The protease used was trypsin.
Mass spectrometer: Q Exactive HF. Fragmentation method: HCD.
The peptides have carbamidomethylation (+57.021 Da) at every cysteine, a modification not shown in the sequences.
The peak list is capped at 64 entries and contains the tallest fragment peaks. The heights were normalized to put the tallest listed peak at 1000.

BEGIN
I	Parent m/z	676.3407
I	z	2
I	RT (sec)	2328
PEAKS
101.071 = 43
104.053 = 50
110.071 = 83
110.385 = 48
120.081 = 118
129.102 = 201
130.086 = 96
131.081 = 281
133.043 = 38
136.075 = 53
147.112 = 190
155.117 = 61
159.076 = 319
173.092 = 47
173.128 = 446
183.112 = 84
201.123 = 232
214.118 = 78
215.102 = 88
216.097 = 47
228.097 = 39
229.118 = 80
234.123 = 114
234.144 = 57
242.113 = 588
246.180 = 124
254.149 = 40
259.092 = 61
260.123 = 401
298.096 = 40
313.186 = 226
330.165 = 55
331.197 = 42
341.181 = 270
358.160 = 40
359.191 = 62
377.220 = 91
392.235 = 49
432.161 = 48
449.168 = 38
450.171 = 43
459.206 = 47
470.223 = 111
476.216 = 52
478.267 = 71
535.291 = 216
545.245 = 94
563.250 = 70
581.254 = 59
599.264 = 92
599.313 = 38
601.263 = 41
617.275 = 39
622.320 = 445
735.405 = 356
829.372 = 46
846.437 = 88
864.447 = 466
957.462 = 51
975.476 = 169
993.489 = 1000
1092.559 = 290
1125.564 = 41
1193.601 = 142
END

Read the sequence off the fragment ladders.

The precursor at m/z 676.3407 with charge 2+ has a neutral mass of 1350.667 Da.

y series read C-terminus first; origin at water plus a proton (19.018):
y1 147.112: +128.094 = K
y2 246.180: +99.068 = V
y3 377.220: +131.040 = M
y4 478.267: +101.047 = T
y5 535.291: +57.024 = G
y6 622.320: +87.029 = S
y7 735.405: +113.085 = L/I
y8 864.447: +129.042 = E
y9 993.489: +129.042 = E
y10 1092.559: +99.070 = V
y11 1193.601: +101.042 = T
From: last y ion; to: whole peptide (MH+); difference: 158.07 = tentatively A + S, or G + T, order unknown

b ladder, read from the N-terminal end, beginning with a proton (1.007):
b2 159.076: +158.069 = tentatively A + S, or G + T, order unknown
b3 260.123: +101.047 = T
b4 359.191: +99.068 = V
b6 617.275: +258.084 = maybe E + E

From these steps alone: (158.069 Da)TVEELSGTMVK. I and L are not distinguished.

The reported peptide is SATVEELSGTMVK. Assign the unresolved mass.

Gap 158.069 -> SA (158.069)
Its calculated mass is 1350.670 Da, and the precursor gives 1350.667.

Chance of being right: 99%
Explained peaks: 993.489 (y9), 242.113 (b3-H2O), 864.447 (y8), 173.128 (int. TV-CO), 622.320 (y6), 260.123 (b3), 735.405 (y7), 159.076 (b2), 1092.559 (y10), 131.081 (a2), 341.181 (b4-H2O), 201.123 (int. TV), 535.291 (y5), 129.102 (y1-H2O), 147.112 (y1), 1193.601 (y11), 246.180 (y2), 470.223 (b5-H2O), 130.086 (y1-NH3), 599.264 (b6-H2O), 377.220 (y3), 846.437 (y8-H2O), 183.112 (int. TV-H2O), 229.118 (int. VE), 478.267 (y4), 359.191 (b4), 259.092 (int. EE), 330.165 (int. TVE), 104.053 (imm(M)), 173.092 (int. AT), 459.206 (int. TVEE), 331.197 (a4), 358.160 (int. VEE), 617.275 (b6)